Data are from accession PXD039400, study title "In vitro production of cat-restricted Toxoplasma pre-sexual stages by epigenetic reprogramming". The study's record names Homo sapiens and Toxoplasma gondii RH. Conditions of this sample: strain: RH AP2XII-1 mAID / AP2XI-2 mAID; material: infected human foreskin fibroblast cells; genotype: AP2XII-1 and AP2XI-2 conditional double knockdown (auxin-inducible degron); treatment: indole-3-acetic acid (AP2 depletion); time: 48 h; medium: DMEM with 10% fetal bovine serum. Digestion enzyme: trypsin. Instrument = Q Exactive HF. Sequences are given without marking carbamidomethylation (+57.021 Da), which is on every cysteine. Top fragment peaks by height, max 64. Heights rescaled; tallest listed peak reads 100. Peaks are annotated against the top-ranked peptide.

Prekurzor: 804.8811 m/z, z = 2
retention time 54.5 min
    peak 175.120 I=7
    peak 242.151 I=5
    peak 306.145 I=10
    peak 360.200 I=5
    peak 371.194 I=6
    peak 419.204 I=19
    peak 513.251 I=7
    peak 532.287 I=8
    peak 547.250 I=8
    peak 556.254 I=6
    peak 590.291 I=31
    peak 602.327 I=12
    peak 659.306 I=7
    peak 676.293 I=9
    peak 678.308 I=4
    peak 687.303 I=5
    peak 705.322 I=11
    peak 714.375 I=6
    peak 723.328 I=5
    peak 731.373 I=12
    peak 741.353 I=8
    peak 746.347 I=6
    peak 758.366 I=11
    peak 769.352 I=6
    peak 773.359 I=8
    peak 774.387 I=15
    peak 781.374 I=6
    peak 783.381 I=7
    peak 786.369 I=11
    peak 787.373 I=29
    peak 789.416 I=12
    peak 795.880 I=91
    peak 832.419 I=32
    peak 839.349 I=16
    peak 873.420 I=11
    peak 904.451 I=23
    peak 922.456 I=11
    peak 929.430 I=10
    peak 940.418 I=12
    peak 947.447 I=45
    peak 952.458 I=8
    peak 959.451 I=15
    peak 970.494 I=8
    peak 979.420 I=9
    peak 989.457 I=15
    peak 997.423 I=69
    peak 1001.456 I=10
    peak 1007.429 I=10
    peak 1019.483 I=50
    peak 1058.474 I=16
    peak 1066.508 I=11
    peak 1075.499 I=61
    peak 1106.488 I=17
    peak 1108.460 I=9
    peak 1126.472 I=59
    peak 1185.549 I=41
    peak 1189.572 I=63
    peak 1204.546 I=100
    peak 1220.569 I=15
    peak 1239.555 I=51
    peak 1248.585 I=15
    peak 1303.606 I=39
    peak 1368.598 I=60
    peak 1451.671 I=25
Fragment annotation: {"y1 +R": 175.120, "y5": 602.327, "y6 +E": 731.373, "y7 +T": 832.419, "y8 +D": 947.447, "y9 +Q": 1075.499, "y10 +E": 1204.546, "y11 +V": 1303.606, "b3 +SAF": 306.145, "b9": 1007.429, "y8-H2O": 929.430, "y9-NH3": 1058.474, "precursor-H2O++": 795.880}
Putative IDs:
  SAFVEQDTEAEQVR 99%
Elemental formula: C67H105N19O27
Matched intensity: 34%
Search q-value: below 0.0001
From protein: Uncharacterized protein (BN1205_046600, B9PUI7)
Location: 173-186
Taxon: Toxoplasma gondii
Precursor neutral mass: 1607.748 Da
Order not shown by the fragments: S1-F3, A10-V13
Likely also present: RFDSIGVENTEANR (2+, m/z 804.39): y3 360.200, b3 419.204, y5 590.291, b8 904.451, b11 1248.585, y13 1451.671